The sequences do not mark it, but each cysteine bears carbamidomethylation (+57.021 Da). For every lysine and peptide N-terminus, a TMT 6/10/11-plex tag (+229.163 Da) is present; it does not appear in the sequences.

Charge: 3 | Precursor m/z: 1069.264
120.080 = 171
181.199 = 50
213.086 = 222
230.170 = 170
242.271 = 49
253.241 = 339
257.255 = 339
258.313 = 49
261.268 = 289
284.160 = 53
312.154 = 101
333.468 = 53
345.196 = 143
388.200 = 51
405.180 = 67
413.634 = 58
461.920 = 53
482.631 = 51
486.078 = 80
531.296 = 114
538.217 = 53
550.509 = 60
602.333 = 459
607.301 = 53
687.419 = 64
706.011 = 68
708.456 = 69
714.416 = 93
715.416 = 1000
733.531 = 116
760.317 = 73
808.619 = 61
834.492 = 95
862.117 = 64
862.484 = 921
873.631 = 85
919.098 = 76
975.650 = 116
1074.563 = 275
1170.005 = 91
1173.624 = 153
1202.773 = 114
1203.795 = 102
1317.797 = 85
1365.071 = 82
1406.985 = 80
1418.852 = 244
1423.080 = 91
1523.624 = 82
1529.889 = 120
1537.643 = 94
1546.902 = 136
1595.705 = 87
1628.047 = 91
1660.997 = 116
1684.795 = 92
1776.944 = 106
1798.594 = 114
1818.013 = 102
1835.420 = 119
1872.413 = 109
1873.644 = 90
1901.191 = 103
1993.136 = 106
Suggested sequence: DVSALFPDVVNCIQTDNLELKK - firm, 99%
Modified residues: only the fixed ones | Explained intensity: 53% | Backbone bonds with an ion: 13 of 21 | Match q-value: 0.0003 | Measured neutral mass: 3204.770 Da | Order not fixed by the main ion series: V2-S3, P7-D8, V10-I13, N17-L18, E19-L20
Interpreted peaks: b5 715.416, b6 862.484, b4 602.333, b8 1074.563, y8 1418.852, int. PD 213.086, imm. F 120.080, whole tag 230.170, b9 1173.624, b1 345.196, y9 1546.902, y9-17 1529.889, y4 975.650, y2 733.531, b3 531.296, y6 1202.773, int. PDV 312.154, a6 834.492, y7 1317.797, a5 687.419

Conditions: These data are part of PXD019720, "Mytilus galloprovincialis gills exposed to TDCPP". The sample derives from Mytilus galloprovincialis. Sample conditions: run type: fraction series; material: gills; mixed conditions: control, solvent control (acetone) and TDCPP 10 µg/L at 7 and 28 days; extract: high pH reversed-phase peptide fraction; fraction: fraction 6. Proteolytic enzyme: trypsin. Measurements were performed with LTQ Orbitrap Elite as the instrument.